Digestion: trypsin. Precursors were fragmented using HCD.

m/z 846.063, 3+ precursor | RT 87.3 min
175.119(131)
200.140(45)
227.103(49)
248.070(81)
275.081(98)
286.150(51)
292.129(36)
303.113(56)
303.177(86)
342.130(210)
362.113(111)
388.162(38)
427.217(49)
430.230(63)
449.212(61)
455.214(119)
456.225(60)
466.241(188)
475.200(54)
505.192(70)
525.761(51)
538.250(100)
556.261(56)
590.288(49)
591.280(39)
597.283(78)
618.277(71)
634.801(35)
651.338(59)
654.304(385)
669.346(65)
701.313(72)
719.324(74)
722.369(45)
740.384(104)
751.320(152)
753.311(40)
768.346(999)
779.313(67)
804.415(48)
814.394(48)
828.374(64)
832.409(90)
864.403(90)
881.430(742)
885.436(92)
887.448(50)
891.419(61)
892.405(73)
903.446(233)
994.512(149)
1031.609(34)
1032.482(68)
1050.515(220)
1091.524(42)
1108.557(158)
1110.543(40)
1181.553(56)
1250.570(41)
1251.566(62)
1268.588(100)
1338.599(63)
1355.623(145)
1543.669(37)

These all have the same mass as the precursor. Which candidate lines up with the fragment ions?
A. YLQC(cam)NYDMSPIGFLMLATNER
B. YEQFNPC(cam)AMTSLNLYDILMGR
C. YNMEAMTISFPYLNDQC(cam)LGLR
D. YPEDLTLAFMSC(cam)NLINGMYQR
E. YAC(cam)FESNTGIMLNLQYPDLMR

The peptide is YPEDLTLAFMSC(cam)NLINGMYQR (D).

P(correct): 0.99
Peak labels:
  175.12 y1
  227.10 internal PE
  248.07 internal SC(cam)
  275.08 internal C(cam)N
  286.15 y2-NH3
  292.13 internal YQ
  303.11 internal NGM
  303.18 y2
  342.13 internal PED
  362.11 internal SC(cam)N
  388.16 internal C(cam)NL
  449.21 y3-NH3
  455.21 internal PEDL
  466.24 y3
  475.20 internal SC(cam)NL
  505.19 b4
  556.26 internal PEDLT
  597.28 y4
  618.28 b5
  634.80 y10++
  654.30 y5
  669.35 internal PEDLTL
  701.31 b6-H2O
  719.32 b6
  751.32 y6-NH3
  768.35 y6
  804.42 a7
  814.39 b7-H2O
  832.41 b7
  864.40 y7-NH3
  881.43 y7
  885.44 b8-H2O
  903.45 b8
  994.51 y8
  1050.52 b9
  1091.52 y9-NH3
  1108.56 y9
  1181.55 b10
  1250.57 b11-H2O
  1251.57 y10-NH3
  1268.59 b11
  1338.60 y11-NH3
  1355.62 y11